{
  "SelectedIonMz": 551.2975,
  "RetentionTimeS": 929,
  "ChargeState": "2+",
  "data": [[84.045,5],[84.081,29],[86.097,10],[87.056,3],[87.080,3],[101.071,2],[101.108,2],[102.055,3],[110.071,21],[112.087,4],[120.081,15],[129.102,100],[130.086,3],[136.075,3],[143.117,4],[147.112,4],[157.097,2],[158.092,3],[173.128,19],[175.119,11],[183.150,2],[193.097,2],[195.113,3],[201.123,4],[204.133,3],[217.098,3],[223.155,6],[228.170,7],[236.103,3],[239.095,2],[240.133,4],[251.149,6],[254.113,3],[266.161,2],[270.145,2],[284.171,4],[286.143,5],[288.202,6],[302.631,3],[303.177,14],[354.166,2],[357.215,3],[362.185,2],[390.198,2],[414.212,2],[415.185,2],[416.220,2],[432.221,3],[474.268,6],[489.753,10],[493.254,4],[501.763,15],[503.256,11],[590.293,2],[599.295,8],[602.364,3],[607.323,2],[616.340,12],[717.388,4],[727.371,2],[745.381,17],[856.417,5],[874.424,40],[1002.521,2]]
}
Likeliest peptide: VKEELAEQR (prob. 99%)
Modified residues: none | Molecular formula: C46H80N14O17 | Monoisotopic mass: 1100.5826 Da | Explained intensity: 42% | Bond coverage: 8 of 8 | Taxon: Echinococcus multilocularis | Precursor neutral mass: 1100.580 Da | Order taken from the database: none
Fragment assignments: 874.424 [y7+], 84.081 [imm. K-NH3], 745.381 [y6+], 501.763 [y8++], 303.177 [y2+], 616.340 [y5+], 175.119 [y1+], 503.256 [y4+], 86.097 [imm. L/I], 228.170 [b2+], 84.045 [imm. E-H2O], 856.417 [y7-H2O+], 493.254 [y8-NH3++], 112.087 [imm. R-NH3], 357.215 [b3+], 158.092 [y1-NH3+], 102.055 [imm. E], 432.221 [y3+], 727.371 [y6-H2O+], 101.071 [imm. Q], 1002.521 [y8+], 414.212 [y3-H2O+], 101.108 [imm. K]

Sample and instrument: The sample comes from Echinococcus multilocularis. Sample conditions: material: metacestode vesicle tissue; method: nanoLC C18, Q Exactive, data-dependent label-free. Digested with trypsin. Fragmentation | HCD.